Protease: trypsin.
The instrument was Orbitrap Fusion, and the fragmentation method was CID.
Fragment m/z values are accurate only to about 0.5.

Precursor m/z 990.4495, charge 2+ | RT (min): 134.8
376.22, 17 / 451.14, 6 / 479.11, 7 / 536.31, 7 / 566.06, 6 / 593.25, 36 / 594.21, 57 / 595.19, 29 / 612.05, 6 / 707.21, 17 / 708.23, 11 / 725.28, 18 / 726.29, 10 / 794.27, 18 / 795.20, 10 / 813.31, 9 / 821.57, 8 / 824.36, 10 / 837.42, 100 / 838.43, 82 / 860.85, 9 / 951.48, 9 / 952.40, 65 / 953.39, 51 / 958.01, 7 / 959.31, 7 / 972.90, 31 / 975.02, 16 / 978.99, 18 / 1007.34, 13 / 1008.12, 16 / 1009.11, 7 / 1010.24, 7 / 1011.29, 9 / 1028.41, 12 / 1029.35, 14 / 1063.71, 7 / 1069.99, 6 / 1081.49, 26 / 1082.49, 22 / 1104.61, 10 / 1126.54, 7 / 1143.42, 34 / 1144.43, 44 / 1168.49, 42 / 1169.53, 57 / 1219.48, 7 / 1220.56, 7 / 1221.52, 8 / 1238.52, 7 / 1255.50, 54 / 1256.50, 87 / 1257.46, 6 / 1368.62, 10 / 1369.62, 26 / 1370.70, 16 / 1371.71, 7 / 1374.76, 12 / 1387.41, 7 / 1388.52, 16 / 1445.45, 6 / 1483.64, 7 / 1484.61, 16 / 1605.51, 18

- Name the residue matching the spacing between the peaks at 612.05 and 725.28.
  The spacing comes out at 113.23. That corresponds to leucine or isoleucine (L/I), residue mass 113.08.

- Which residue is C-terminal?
  K, that is, lysine.

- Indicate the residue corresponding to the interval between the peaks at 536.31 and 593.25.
  With a residue mass of 57.02, glycine (G) matches the gap of 56.94.

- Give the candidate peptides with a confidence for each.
  EGFYDLSSEDPFGC(cam)K(tmt) (near certain, 99%)

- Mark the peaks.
  837.42  y(5)
952.40  y(6)
594.21  b(5)-18
1255.50  y(9)
1168.49  y(8)
593.25  y(3)
1143.42  b(10)
595.19  b(5)-18 isotope
1081.49  y(7)
1082.49  y(7) isotope
794.27  b(7)-18
725.28  b(6)
707.21  b(6)-18
376.22  y(1)
1028.41  b(9)
824.36  y(12)^2
726.29  b(6) isotope
795.20  b(7)-18 isotope
1368.62  y(10)
1387.41  b(12)
536.31  y(2)
1483.64  y(11)
1010.24  b(9)-18
479.11  b(4)-18
1238.52  y(9)-17
612.05  b(5)

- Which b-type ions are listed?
  b5, b6, b9, b10 and b12.

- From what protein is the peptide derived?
  Laminin subunit beta-1 (LAMB1, P07942), residues 442 to 456.

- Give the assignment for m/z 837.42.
  mz=837.42; ion=y(5); description=the last 5 residues (PFGCK), charge 1+